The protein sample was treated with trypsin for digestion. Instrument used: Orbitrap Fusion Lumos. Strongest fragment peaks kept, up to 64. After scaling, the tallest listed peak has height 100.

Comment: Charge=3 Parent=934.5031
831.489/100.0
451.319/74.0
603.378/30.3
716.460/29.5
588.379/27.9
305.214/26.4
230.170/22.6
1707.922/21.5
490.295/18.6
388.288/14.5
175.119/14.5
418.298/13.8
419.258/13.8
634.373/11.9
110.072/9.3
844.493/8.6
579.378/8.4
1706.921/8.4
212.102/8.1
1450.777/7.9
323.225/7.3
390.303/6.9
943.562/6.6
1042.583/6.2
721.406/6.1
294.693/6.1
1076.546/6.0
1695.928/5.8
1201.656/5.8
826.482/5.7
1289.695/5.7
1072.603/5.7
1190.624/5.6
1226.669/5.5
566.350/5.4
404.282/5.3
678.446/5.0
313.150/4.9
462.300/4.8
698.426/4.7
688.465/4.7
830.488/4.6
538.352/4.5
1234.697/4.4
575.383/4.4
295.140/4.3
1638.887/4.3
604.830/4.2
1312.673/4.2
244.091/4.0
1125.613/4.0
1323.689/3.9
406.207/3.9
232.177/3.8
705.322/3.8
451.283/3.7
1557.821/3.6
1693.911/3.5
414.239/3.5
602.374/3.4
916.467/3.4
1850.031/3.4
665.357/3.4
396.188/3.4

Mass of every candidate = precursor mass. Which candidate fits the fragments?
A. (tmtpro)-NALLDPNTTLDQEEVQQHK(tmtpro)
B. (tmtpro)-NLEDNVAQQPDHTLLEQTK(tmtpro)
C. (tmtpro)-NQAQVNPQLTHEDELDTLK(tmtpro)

A, sequence (tmtpro)-NALLDPNTTLDQEEVQQHK(tmtpro). Matched b and y fragment ions: 15 for A, 2 for B and 2 for C.

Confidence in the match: 99%
Assignments: {"y1": 451.319, "y2": 588.379, "y2²⁺": 294.693, "y4": 844.493, "y5": 943.562, "y6": 1072.603, "y7": 1201.656, "y8²⁺": 665.357, "y10": 1557.821, "b1": 419.258, "b2": 490.295, "b3": 603.378, "b4": 716.460, "b5": 831.489, "b7": 1042.583, "y3-H2O": 698.426, "y4-H2O": 826.482, "y4-NH3²⁺": 414.239, "y8-NH3": 1312.673, "b8-H2O": 1125.613, "b9-H2O": 1226.669, "a2": 462.300, "a3": 575.383, "a4": 688.465, "internal-PN": 212.102, "internal-DQ": 244.091, "internal-PNT-H2O": 295.140, "internal-PNT": 313.150, "imm(H)": 110.072, "tag ion": 305.214}